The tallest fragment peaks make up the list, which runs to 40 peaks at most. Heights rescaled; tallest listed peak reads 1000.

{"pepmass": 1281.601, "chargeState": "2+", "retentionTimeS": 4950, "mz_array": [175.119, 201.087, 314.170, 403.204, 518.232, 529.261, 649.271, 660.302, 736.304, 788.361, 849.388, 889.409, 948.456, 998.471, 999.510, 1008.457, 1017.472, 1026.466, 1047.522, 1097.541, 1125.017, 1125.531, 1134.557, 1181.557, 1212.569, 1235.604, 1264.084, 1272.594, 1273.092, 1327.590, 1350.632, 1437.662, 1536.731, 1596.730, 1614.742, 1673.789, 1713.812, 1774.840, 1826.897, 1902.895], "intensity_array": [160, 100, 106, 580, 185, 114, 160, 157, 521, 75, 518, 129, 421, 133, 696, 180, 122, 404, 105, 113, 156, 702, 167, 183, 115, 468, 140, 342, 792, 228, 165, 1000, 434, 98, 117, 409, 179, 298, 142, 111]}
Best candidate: AELSQMQTHVSDTSVVLSMDNNR (almost certain)
Mods: none
Matched intensity: 93%
Cleavages seen: 19 of 22
Observed mass: 2561.187 Da
Order taken from the database: A1-E2, S4-Q5
Peak identities: 1437.662 = y13 | 1273.092 = prec-NH3++ | 1125.531 = b10 | 403.204 = y3 | 736.304 = y6 | 849.388 = y7 | 1235.604 = y11 | 1536.731 = y14 | 948.456 = y8 | 1673.789 = y15 | 1026.466 = b9 | 1272.594 = prec-H2O++ | 1774.840 = y16 | 1327.590 = b12 | 518.232 = y4 | 1181.557 = y21++ | 1008.457 = b9-H2O | 1713.812 = b16 | 1134.557 = y10 | 1350.632 = y12 | 175.119 = y1 | 649.271 = y5 | 660.302 = b6 | 1125.017 = y20++ | 1826.897 = b17 | 998.471 = a9 | 889.409 = b8 | 1017.472 = y18++ | 1614.742 = b15 | 1212.569 = b11 | 529.261 = b5 | 1097.541 = a10 | 1902.895 = y17 | 314.170 = b3 | 1047.522 = y9 | 201.087 = b2 | 1596.730 = b15-H2O | 788.361 = b7

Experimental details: The sample originates from Homo sapiens. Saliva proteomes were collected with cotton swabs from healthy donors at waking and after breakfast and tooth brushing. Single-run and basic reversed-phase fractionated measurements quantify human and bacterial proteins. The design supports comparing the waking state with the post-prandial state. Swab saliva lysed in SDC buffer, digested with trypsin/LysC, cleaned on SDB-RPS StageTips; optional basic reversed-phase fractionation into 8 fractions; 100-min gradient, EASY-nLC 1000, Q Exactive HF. The technique used to fragment the peptides was HCD.